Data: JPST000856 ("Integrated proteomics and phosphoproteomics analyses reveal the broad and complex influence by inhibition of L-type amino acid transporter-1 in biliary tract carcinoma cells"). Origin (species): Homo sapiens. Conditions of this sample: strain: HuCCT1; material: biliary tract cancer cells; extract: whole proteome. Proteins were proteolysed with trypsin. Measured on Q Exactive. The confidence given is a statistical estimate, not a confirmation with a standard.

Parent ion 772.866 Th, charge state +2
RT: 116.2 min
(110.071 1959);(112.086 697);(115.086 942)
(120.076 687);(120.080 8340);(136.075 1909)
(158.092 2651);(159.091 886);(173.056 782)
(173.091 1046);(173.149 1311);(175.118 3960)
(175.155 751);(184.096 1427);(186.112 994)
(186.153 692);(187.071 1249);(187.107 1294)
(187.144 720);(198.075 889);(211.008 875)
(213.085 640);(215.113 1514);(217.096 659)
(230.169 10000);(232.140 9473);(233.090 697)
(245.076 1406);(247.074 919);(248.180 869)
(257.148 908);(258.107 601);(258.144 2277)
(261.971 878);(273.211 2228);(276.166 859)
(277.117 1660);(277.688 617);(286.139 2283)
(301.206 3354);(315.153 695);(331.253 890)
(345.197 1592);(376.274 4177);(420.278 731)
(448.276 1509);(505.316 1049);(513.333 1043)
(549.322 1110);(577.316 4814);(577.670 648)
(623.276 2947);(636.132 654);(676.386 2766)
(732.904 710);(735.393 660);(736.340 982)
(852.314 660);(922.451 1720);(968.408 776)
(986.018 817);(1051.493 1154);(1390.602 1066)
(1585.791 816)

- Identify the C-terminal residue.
  R, arginine.

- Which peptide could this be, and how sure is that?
  1) [TMT6plex]-AFEVMDEFDGR [high, 99%]

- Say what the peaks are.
  R-NH3 immonium	112.086
F immonium	120.080
y1-NH3	158.092
internal-DG	173.056
y1	175.118
y2-NH3	215.113
intact tag	230.169
y2	232.140
internal-DE	245.076
internal-MD	247.074
a1	273.211
internal-FE	277.117
b1	301.206
a2	420.278
b2	448.276
a3	549.322
b3	577.316
y5	623.276
b4	676.386
y7-NH3	852.314
b6	922.451
y8	968.408
b7	1051.493

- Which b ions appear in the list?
  b1, b2, b3, b4, b6 and b7.

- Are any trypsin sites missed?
  None present.